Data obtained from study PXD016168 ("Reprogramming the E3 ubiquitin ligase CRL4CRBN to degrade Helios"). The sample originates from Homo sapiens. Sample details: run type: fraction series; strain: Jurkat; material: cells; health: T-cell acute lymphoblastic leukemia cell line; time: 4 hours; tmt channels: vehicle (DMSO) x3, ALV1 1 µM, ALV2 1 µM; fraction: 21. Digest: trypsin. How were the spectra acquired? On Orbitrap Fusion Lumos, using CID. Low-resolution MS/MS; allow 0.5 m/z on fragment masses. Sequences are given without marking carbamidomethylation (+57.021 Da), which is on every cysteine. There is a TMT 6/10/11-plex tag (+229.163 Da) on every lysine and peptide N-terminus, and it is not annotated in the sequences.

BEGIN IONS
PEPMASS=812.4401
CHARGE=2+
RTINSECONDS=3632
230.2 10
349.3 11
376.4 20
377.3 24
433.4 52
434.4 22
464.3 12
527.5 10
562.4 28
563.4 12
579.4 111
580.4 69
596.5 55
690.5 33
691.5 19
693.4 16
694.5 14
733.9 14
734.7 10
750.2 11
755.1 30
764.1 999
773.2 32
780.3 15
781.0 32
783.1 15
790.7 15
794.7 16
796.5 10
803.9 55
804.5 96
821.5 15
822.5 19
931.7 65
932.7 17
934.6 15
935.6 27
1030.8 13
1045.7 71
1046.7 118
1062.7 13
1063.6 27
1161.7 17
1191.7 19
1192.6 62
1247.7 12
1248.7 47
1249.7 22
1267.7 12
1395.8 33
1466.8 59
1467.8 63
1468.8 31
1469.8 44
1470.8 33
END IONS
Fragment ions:
ion	m/z
y1+	376.4
b1+	377.3
y2+	433.4
y3+	562.4
y3+ iso1	563.4
b3+	579.4
y4+	690.5
y4+ iso1	691.5
b4+	693.4
b5+	821.5
y6+	931.7
y6+ iso1	932.7
b6+	934.6
b8+	1191.7
b9+	1248.7
b9+ iso1	1249.7
Possible peptides:
#1 FSDNQLQEGK, probability 99%
Elemental formula: C65[13C]8H116N16[15N]2O23; Monoisotopic mass: 1622.8670 Da; Error: -0.8 ppm; Intensity explained: 19%; Backbone bonds with an ion: 8 of 9; Termini: one end was not made by the enzyme